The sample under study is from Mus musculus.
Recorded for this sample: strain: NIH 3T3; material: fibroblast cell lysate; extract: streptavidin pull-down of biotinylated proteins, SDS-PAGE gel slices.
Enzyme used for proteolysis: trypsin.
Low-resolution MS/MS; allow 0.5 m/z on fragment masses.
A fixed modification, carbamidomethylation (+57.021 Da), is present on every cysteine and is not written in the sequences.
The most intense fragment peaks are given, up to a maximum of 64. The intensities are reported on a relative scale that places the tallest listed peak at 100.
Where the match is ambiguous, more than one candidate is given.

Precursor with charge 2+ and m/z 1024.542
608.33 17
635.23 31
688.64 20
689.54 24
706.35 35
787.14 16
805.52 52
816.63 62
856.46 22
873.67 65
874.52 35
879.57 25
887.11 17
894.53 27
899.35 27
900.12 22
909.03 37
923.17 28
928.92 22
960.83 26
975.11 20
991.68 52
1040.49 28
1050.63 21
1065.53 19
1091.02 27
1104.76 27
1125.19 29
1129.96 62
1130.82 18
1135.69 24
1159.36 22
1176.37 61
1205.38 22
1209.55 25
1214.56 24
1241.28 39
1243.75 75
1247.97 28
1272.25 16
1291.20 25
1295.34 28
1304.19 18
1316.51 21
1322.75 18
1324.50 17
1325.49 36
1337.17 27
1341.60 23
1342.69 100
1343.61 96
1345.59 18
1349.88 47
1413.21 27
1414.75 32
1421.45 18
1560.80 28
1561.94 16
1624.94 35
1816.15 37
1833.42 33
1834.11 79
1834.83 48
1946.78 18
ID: TCIAEKLGGSLIVAFEGSPV
Conf.: 99%
Modified residues: only the fixed ones
Molecular formula: C91H150N22O29S
Theoretical neutral mass: 2047.0660 Da
Cleavages seen: 8 of 19
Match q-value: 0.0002
Taxon: Mus musculus
Observed mass: 2047.069 Da
Order not fixed by the main ion series: T1-K6, G9-I12, E16-S18, P19-V20
Fragment annotation: {"635.23": "y6", "706.35": "y7", "805.52": "y8", "1345.59": "y14", "816.63": "b7", "873.67": "b8", "1243.75": "b12", "1342.69": "b13", "1560.80": "b15", "1834.11": "b18", "856.46": "b8-NH3", "874.52": "b8 M+1", "1343.61": "b13 M+1", "1561.94": "b15 M+1"}